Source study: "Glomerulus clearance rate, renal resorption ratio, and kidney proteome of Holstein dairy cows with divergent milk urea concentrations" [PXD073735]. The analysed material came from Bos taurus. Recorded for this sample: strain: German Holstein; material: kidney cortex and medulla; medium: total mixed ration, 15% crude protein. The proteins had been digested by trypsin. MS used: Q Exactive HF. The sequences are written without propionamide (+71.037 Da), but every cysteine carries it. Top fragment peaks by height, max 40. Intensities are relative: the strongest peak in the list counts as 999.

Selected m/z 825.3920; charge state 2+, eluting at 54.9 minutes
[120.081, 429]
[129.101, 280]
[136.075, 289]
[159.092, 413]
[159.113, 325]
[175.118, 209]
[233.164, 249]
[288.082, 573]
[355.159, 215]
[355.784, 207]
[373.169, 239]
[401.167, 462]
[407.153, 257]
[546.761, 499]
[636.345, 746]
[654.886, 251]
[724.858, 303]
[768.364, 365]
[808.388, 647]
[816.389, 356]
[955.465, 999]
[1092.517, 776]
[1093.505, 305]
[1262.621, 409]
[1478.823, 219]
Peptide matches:
* NSWGLHFGDQGYIR [0.99]
Molecular formula: C75H104N22O21 | Precursor mass error: -3.1 ppm | Intensity explained: 64% | Bonds covered: 8 of 13 | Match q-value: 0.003 | Protein: Cathepsin S (CTSS, P25326) | Species: Bos taurus | Observed mass: 1648.769 Da
Annotation: 120.081 is imm F | 136.075 is imm Y | 159.092 is imm W | 175.118 is y1 | 546.761 is y9++ | 636.345 is y5 | 724.858 is y12++ | 768.364 is y13++ | 808.388 is y7 | 816.389 is prec-H2O++ | 955.465 is y8 | 1092.517 is y9 | 1262.621 is y11